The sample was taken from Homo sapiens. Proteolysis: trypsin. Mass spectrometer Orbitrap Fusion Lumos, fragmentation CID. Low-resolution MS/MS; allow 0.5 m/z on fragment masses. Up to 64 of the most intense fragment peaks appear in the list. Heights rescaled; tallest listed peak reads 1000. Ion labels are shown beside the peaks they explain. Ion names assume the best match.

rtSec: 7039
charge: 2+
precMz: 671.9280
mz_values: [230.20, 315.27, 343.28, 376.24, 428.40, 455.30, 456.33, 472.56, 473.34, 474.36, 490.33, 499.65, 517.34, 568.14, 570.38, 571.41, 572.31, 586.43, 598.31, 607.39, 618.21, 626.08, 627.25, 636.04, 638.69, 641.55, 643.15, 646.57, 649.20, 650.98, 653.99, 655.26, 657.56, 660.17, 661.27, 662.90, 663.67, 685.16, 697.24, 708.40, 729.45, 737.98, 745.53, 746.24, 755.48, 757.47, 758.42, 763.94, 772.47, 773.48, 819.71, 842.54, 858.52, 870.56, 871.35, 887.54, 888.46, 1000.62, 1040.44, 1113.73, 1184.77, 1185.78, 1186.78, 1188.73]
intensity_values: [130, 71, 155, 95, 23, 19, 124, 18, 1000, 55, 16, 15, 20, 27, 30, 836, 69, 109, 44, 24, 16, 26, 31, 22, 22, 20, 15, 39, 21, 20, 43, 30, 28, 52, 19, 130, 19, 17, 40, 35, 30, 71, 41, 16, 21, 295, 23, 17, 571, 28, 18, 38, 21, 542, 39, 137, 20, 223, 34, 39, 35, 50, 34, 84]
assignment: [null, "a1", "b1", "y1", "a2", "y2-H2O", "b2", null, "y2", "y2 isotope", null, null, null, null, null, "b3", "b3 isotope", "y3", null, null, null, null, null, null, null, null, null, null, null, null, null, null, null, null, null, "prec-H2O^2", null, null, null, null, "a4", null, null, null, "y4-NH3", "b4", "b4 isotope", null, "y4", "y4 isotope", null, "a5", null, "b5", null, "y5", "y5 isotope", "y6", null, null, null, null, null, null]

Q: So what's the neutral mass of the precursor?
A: The calculation (m/z − 1.00728) × 2 returns 1341.841 Da.

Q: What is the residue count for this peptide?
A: 7 amino acid residues.

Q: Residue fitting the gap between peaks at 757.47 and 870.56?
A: It works out to 113.09, which fits leucine or isoleucine (L/I) (residue mass 113.08).

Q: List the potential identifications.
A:
1. (tmt)-IIDWIPK(tmt), 99%

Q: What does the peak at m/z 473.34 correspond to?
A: It is y2 at m/z 473.34: the last 2 residues (PK), charge 1+.

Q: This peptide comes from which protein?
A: Neuron navigator 2 (NAV2, Q8IVL1), residues 2314 to 2320; the same sequence is also encoded elsewhere (other genes: 1).